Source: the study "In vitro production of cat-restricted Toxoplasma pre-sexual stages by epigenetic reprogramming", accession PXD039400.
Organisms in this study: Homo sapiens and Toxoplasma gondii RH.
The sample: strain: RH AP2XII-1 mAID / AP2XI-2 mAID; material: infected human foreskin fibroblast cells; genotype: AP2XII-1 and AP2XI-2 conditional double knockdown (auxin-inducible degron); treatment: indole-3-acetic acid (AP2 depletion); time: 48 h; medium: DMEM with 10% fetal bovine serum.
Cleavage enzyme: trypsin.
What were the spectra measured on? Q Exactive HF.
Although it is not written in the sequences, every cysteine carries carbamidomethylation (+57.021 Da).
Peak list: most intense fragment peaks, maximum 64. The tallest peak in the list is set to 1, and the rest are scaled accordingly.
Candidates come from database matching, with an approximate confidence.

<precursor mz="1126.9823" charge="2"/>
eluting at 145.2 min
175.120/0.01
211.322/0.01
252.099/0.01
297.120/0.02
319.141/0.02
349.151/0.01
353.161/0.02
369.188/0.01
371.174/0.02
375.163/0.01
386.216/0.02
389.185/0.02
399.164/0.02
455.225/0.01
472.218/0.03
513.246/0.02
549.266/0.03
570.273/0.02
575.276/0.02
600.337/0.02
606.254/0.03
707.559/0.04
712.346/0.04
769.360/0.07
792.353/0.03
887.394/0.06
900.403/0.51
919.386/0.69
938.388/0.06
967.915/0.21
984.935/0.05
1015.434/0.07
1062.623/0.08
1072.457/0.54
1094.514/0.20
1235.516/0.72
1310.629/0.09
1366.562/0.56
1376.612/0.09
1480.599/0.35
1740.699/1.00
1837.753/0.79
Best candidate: FNGPPPYNMYGDMGYYGGPR, probability 0.99
Elemental formula: C103H137N25O29S2; Calculated monoisotopic mass: 2251.9455 Da; Mass error: +2.0 ppm; Share of listed intensity explained: 87%; From protein: Gbp1p protein, putative (BN1205_072100, B9PLQ7); Protein positions: 153-172
Peak identities: y15 (1740.699); y16 (1837.753); y11 (1235.516); y16^2+ (919.386); y12 (1366.562); y10 (1072.457); y8 (900.403); y13 (1480.599); y17^2+ (967.915); y9 (1015.434); y7 (769.360); b8 (887.394); y6 (712.346); int PPYN (472.218); b5 (513.246); y4 (386.216); b3 (319.141); b4-NH3 (399.164); y4-NH3 (369.188); y1 (175.120)